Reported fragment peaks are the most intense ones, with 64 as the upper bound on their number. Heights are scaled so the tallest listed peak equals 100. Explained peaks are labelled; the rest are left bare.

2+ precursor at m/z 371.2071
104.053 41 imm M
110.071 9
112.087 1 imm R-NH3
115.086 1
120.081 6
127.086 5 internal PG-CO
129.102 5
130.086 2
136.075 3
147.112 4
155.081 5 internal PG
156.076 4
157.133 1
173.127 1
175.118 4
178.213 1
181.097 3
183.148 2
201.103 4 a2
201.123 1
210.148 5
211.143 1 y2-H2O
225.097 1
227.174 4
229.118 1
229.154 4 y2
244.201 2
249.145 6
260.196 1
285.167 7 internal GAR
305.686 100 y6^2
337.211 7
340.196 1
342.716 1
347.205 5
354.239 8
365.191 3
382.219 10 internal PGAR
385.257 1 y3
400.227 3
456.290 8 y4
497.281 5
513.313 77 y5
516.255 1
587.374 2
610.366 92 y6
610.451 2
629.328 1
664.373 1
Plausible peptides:
  MPGARPL | likely
  MPGAIRP | unlikely
Observed mass: 740.400 Da

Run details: MS/MS on Orbitrap Fusion ETD, fragmentation by HCD. Origin: chemical peptide synthesis.